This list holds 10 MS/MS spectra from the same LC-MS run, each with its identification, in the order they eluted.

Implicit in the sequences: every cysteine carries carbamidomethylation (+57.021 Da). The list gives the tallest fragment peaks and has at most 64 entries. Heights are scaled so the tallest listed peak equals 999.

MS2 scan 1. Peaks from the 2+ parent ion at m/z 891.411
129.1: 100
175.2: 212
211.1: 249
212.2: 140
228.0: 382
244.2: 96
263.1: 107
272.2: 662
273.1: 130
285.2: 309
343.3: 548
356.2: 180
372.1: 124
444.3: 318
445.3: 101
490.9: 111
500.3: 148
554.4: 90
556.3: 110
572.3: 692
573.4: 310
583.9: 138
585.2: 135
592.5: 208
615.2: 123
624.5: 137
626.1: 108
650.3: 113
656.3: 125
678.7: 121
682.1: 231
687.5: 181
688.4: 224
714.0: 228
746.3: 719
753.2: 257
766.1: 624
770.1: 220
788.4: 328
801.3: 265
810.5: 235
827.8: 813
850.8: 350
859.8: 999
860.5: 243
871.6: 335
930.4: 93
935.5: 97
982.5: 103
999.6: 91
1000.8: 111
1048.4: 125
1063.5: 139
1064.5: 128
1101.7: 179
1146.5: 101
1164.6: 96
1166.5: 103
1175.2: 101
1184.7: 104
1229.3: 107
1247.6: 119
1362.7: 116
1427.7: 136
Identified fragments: y1 = 175.2; y2 = 272.2; y3 = 343.3; y4 = 444.3; y5 = 572.3; y6 = 687.5; y7 = 788.4; y8 = 935.5; y9 = 1063.5; y10 = 1164.6; y11++ = 656.3; y12++ = 714.0; b2 = 228.0; b3 = 285.2; b4 = 356.2; y5-H2O = 554.4; b2-NH3 = 211.1; y4 iso1 = 445.3; y5 iso1 = 573.4
Peptide matches:
  VQGADM(ox)TQM(ox)TDKTAPR, probability 99%

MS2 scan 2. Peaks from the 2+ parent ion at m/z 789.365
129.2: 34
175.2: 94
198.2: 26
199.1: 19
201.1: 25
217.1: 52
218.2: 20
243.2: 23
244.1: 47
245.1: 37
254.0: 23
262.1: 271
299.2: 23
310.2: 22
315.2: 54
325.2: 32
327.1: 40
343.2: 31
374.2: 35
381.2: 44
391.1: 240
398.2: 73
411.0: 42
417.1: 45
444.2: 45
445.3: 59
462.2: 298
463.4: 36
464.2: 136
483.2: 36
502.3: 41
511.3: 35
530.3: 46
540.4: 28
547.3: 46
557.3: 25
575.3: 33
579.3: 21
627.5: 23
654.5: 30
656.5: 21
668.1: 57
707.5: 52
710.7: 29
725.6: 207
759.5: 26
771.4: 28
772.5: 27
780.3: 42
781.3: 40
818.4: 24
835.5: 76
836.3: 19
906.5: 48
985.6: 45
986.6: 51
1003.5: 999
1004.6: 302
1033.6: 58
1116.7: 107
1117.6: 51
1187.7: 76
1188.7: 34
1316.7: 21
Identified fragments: y1 = 175.2; y4 = 464.2; y5 = 579.3; y7 = 707.5; y9 = 835.5; y10 = 906.5; y11 = 1003.5; y11++ = 502.3; y12 = 1116.7; y13 = 1187.7; y14 = 1316.7; b2 = 262.1; b3 = 391.1; b4 = 462.2; b5 = 575.3; y9-NH3 = 818.4; y11-H2O = 985.6; y11-NH3 = 986.6; b2-H2O = 244.1; b3-NH3 = 374.2; b4-H2O = 444.2; b4-NH3 = 445.3; b5-H2O = 557.3; b6-H2O = 654.5; b7-H2O = 725.6; a5 = 547.3; y9 iso1 = 836.3; y11 iso1 = 1004.6; y12 iso1 = 1117.6; y13 iso1 = 1188.7
Peptide matches:
  M(ox)NEALPAGAGADTSTR, probability 99%

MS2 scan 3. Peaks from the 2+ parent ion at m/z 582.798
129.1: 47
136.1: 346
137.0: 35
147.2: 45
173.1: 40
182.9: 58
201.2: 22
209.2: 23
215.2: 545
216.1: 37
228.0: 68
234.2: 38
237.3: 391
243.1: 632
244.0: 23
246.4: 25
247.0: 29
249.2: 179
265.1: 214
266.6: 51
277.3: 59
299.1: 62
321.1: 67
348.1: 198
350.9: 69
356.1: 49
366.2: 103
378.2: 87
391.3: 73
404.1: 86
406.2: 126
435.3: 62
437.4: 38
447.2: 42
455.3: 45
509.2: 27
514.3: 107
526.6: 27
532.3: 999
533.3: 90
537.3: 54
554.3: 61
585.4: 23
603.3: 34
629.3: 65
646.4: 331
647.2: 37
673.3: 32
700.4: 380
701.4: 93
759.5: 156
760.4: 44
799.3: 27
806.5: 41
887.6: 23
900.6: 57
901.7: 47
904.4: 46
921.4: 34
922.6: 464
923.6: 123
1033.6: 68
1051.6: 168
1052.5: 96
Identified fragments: y1 = 147.2; y2 = 234.2; y3 = 321.1; y5 = 435.3; y6 = 532.3; y7 = 646.4; y8 = 759.5; y9 = 922.6; y10 = 1051.6; b2 = 243.1; b3 = 406.2; y1-H2O = 129.1; y6-H2O = 514.3; y7-NH3 = 629.3; y10-H2O = 1033.6; a2 = 215.2; y4 or a3 = 378.2; immonium Y = 136.1; y6 iso1 = 533.3; y8 iso1 = 760.4; y9 iso1 = 923.6; y10 iso1 = 1052.5
Peptide matches:
  IEYLNPGGSSK, probability 99%

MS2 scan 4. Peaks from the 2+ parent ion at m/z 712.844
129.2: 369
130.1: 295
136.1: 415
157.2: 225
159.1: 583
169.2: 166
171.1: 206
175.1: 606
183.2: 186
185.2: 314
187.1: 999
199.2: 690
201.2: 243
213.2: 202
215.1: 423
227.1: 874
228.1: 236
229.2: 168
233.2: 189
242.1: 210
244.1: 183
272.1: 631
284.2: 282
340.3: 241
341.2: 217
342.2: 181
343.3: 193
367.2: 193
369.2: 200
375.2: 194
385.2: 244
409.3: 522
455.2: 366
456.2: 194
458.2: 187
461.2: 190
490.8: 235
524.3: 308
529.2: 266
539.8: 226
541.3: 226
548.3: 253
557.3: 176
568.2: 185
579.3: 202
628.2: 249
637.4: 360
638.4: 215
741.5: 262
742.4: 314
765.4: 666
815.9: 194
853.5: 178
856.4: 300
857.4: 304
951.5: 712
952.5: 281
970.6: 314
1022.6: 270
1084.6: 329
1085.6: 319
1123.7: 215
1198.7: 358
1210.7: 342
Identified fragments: y1 = 175.1; y3 = 409.3; y4 = 524.3; y5 = 637.4; y6 = 765.4; y7 = 951.5; y8 = 1022.6; y9 = 1123.7; y10 = 1210.7; b2 = 215.1; y1-H2O = 157.2; b3-H2O = 284.2; b4-H2O = 385.2; a2 = 187.1; a4 = 375.2; immonium Y = 136.1; immonium W = 159.1; y7 iso1 = 952.5
Peptide matches:
  DVSTAWQLDAYR, probability 99%

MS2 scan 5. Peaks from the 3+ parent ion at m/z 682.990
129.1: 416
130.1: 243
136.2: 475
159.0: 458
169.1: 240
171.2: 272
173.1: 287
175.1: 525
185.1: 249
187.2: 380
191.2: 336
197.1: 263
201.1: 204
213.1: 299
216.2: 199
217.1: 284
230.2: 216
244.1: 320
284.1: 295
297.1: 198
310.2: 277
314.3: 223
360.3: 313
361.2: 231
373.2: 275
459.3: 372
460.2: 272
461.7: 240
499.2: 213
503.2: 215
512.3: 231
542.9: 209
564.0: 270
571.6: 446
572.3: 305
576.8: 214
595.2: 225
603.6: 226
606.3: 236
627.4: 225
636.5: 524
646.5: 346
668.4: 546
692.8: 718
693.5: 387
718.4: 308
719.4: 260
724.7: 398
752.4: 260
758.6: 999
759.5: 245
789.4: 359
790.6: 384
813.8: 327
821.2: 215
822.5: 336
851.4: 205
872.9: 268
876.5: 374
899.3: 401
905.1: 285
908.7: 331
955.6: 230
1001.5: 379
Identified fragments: y1 = 175.1; y4 = 360.3; y5 = 459.3; y5++ = 230.2; y8 = 718.4; y9 = 789.4; y11 = 1001.5; b2 = 244.1; b11++ = 572.3; b18++ = 872.9; b19++ = 908.7; a2 = 216.2; immonium W = 159.0
Peptide matches:
  GWGATMVLTEPDAGSDVGAGR, probability 90%

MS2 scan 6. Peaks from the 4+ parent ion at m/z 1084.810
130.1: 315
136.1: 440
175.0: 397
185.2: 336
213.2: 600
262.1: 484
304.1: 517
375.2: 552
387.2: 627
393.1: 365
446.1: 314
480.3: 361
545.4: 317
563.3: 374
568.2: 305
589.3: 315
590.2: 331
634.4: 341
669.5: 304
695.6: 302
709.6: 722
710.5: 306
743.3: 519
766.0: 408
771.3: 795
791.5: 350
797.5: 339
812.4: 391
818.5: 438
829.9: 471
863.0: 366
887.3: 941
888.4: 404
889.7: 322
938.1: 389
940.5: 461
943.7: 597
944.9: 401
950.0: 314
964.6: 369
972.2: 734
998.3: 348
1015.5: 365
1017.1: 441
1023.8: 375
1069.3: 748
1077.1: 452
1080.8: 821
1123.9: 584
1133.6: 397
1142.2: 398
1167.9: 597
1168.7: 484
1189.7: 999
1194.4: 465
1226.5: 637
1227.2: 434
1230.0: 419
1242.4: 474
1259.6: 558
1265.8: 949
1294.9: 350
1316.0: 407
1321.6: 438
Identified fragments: y2 = 262.1; y3 = 375.2; y5 = 589.3; y7 = 791.5; y22++ = 1226.5; b4 = 393.1; b6 = 563.3; b7 = 634.4; b8 = 771.3; b14++ = 709.6; b15++ = 766.0; b18++ = 943.7; b19++ = 972.2; b24++ = 1242.4; y30+++ or b12-H2O = 1133.6; immonium Y = 136.1
Peptide matches:
  GTYAAVAHPAIVEHLQNLGINAIELM(ox)PVHHFANDSTLIDK, probability 90%

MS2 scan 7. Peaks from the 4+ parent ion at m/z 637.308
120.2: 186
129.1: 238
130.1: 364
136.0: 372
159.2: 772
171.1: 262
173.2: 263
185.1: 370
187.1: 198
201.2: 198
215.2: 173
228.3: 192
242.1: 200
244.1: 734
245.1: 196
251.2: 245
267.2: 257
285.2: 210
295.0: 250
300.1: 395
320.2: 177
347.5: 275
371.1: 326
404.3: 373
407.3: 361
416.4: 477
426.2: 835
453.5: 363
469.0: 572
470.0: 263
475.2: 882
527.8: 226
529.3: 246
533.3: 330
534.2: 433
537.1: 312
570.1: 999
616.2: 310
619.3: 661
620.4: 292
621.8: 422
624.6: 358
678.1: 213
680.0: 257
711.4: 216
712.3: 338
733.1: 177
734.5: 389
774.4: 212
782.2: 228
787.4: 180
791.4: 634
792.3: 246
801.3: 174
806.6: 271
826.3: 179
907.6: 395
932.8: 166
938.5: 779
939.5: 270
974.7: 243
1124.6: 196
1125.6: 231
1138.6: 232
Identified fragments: y3 = 407.3; y5 = 619.3; y6 = 734.5; y7 = 791.4; y8 = 938.5; y9 = 1124.6; b2 = 228.3; b7++ = 404.3; b9++ = 534.2; b10 = 1138.6; b10++ = 570.1; b11+++ = 426.2; b12++ = 712.3; b12+++ = 475.2; b13+++ = 537.1; y7-NH3 = 774.4; a1 = 129.1; a5 = 529.3; immonium F = 120.2; immonium W = 159.2; y5 iso1 = 620.4; y7 iso1 = 792.3; y8 iso1 = 939.5
Peptide matches:
  RAETVLHEMAHM(ox)WFGDLVTMR, probability 95%

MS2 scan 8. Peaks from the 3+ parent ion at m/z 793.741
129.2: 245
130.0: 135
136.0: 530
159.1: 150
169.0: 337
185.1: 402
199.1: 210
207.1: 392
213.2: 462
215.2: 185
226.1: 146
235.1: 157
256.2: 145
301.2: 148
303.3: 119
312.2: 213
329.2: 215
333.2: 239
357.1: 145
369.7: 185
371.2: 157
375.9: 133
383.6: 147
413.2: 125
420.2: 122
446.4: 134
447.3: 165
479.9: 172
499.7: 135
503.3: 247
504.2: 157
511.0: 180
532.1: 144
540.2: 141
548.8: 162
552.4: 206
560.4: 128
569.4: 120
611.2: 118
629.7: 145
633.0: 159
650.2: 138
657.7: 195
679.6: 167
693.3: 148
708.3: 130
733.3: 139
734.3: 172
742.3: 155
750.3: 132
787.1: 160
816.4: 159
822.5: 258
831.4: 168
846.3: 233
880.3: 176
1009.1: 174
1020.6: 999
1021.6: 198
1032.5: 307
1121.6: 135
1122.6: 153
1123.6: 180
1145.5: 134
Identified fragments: y3 = 333.2; y4 = 446.4; y5 = 503.3; y6 = 650.2; y8 = 822.5; y10 = 1020.6; y10++ = 511.0; y11 = 1121.6; b2 = 235.1; y1-H2O = 129.2; b5-NH3 = 560.4; a2 = 207.1; immonium Y = 136.0; y10 iso1 = 1021.6
Peptide matches:
  AYENVDVLVSPATPTTAFGLGEK, probability 90%

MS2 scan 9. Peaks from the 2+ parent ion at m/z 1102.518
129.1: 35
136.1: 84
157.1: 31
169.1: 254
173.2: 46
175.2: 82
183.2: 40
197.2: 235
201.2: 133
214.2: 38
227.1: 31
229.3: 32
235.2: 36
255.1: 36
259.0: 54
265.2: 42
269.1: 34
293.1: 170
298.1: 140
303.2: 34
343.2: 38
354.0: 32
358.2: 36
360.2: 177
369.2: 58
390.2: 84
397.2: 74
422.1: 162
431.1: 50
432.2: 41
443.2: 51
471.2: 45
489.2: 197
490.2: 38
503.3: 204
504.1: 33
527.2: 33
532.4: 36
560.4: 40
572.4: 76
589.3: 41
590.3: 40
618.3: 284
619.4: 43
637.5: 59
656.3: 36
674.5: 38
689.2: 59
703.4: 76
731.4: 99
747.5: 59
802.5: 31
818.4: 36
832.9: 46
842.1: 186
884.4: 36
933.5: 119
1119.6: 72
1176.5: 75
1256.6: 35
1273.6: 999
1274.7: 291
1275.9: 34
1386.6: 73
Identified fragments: y1 = 175.2; y3 = 303.2; y4 = 390.2; y5 = 503.3; y6 = 618.3; y7 = 747.5; y8 = 933.5; y9 = 1119.6; y10 = 1176.5; y11 = 1273.6; y12 = 1386.6; b2 = 201.2; b3 = 298.1; b4 = 397.2; b6 = 689.2; b7 = 818.4; y1-H2O = 157.1; y11-NH3 = 1256.6; b2-H2O = 183.2; a2 = 173.2; a4 = 369.2; a5 = 532.4; immonium Y = 136.1; y5 iso1 = 504.1; y6 iso1 = 619.4; y11 iso1 = 1274.7
Peptide matches:
  AEPVYEELPGWWEDISGAR, probability 99%

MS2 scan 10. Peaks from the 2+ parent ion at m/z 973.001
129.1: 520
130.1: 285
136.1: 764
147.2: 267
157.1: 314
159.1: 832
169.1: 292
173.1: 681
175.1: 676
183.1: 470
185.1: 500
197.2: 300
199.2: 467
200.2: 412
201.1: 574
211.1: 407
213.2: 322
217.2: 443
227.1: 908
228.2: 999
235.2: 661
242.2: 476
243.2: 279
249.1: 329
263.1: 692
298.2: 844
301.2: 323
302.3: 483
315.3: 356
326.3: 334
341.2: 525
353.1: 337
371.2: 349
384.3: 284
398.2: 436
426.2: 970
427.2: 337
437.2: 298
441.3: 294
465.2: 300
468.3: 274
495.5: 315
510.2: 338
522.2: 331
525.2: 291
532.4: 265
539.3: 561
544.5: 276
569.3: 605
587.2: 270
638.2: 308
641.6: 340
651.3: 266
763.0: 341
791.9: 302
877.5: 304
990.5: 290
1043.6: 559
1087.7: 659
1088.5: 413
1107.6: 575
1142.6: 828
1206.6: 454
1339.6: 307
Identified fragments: y1 = 175.1; y4 = 522.2; y5 = 651.3; y7 = 877.5; y9 = 1107.6; y10 = 1206.6; b2 = 201.1; b3 = 298.2; a2 = 173.1
Peptide matches:
  TVPEAQIVETLIEEAM(ox)R, probability 90%

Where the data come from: The material is from Mycolicibacterium smegmatis. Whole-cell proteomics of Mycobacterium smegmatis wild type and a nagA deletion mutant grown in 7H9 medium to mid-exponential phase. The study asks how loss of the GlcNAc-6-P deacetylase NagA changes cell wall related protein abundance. Sample details: material: whole cells; medium: Middlebrook 7H9; time: mid-exponential phase (OD600 0.8); genotype: wild type. Protein cleavage by trypsin. Data were collected on Orbitrap Fusion. Fragment m/z values are accurate only to about 0.5.